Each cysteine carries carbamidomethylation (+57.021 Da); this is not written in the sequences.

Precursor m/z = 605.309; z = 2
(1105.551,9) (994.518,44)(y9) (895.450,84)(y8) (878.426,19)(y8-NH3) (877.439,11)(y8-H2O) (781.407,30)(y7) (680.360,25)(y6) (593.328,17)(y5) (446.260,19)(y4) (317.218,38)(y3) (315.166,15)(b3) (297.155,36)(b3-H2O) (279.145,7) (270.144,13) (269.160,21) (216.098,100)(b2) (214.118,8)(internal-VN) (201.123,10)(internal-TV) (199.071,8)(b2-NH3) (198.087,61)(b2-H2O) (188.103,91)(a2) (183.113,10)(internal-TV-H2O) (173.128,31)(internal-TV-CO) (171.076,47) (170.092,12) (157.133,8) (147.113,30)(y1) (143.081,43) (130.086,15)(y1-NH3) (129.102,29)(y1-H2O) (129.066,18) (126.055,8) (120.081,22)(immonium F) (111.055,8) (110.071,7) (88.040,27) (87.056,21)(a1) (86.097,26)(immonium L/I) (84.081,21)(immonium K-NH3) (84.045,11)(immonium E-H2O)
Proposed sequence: NTVNTSFEGLK
Chance of being right: 99%
Also possible: none close
Monoisotopic mass: 1208.6037 Da
Cleavages seen: 8 of 10
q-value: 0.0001
Protein's organism: Thermoclostridium stercorarium
Precursor neutral mass: 1208.603 Da
Residues whose order the peaks leave open: N1-T2, G9-L10

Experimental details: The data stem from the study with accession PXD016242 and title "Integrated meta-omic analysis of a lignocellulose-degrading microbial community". The sample: organism: SEM1b microbial consortium (Ruminiclostridium thermocellum, Coprothermobacter proteolyticus, Methanothermobacter thermautotrophicus and others); material: cells from culture; medium: spruce cellulose medium; time: 18 h. The digestion used trypsin. Instrument: Q Exactive (fragmentation by HCD).